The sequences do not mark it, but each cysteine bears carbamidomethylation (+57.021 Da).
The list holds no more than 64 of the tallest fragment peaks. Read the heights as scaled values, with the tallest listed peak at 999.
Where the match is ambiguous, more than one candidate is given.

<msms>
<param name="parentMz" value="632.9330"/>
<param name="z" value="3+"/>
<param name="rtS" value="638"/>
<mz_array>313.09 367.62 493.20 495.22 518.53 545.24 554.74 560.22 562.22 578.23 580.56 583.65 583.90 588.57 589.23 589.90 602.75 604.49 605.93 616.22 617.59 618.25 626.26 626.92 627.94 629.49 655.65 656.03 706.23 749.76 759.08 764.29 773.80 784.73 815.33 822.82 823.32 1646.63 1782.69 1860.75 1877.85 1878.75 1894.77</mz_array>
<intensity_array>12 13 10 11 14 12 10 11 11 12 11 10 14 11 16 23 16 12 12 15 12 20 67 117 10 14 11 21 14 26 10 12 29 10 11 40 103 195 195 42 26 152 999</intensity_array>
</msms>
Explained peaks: 616.22 y9 2+, 1646.63 y13, 764.29 y12-H2O 2+, 626.92 parent-H2O 3+
Likeliest peptide: IHTGEKPY[Phospho]ECTHCGK, probability 60%

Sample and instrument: The biological source of the sample is Homo sapiens. Conditions of this sample: strain: HEK293T; material: cell lysate; extract: TiO2 phosphopeptide enrichment. The proteins underwent trypsin digestion.